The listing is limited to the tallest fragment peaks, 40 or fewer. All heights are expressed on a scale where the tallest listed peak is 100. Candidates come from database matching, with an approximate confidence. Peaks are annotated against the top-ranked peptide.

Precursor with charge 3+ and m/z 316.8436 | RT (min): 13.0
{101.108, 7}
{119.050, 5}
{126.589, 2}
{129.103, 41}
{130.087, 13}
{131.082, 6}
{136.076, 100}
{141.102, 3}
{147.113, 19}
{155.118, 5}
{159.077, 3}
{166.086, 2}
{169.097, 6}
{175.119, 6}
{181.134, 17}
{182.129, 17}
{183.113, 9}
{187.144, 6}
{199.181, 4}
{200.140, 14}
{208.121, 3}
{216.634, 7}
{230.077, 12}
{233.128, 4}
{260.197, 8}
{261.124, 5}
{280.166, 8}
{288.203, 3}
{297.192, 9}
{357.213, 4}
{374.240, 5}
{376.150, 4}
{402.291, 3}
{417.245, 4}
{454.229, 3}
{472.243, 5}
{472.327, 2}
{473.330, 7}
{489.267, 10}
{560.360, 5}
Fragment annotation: 101.108 a(1); 129.103 y(1)-H2O; 130.087 y(1)-NH3; 136.076 immonium Y; 141.102 internal AP-CO; 147.113 y(1); 169.097 internal AP; 182.129 b(2)-H2O; 183.113 b(2)-NH3; 200.140 b(2); 230.077 internal DN; 233.128 internal PY-CO; 260.197 y(2); 261.124 internal PY; 280.166 b(3)-NH3; 297.192 b(3); 357.213 y(3)-NH3; 374.240 y(3); 376.150 internal PYD; 472.243 y(4)-NH3; 489.267 y(4)
First choice: KAPYDNLK
Posterior probability: 99%
Molecular formula: C43H69N11O13 | Calculated mass: 947.5076 Da | Precursor mass error: +1.4 ppm | Matched intensity: 77% | Backbone bonds with an ion: 6 of 7 | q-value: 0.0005 | Order not shown by the fragments: K1-A2

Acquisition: The protease here was trypsin. Spectra from Q Exactive HF, fragmentation method HCD.